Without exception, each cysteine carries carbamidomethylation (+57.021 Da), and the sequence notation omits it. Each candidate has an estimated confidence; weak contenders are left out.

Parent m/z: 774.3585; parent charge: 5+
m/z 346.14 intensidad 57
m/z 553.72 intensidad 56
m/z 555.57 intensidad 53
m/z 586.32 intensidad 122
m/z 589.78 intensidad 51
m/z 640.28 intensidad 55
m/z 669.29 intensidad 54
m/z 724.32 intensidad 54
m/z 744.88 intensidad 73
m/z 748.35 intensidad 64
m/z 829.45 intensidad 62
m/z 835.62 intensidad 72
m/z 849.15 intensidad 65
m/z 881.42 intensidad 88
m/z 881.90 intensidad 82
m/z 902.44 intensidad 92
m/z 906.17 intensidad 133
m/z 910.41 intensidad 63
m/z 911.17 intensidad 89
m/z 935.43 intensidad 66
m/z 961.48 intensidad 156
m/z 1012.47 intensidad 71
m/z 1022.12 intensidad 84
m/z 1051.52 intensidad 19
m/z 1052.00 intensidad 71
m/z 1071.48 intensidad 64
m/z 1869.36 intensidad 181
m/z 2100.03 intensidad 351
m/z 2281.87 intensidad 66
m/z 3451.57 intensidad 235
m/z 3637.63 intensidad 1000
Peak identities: y6 at 586.32 | y15(2+) at 744.88 | y17(2+) at 902.44 | y20 at 2100.03 | y31 at 3451.57 | y33 at 3637.63 | b3 at 346.14 | b9 at 1071.48 | b11(2+) at 669.29
Best hit: MVDALQFHEEHGDVCPAQWEKGKEGMNASPDGVAK
Posterior probability: 0.90
Mods: only the fixed ones | Molecular formula: C165H251N47O55S3 | Calculated mass: 3866.7451 Da | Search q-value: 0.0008 | Measured neutral mass: 3866.756 Da

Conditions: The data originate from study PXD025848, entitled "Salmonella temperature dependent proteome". organism=Salmonella enterica subsp. enterica serovar Typhimurium str. 14028S. Late-log cells lysed in 9.3 M urea; DTT reduction, iodoacetamide alkylation, LysC/trypsin digestion; nano-LC on PepMap C18 (50 cm, 180 min gradient) with Q Exactive Plus, data-dependent MS/MS, label-free quantification. Protein cleavage by trypsin.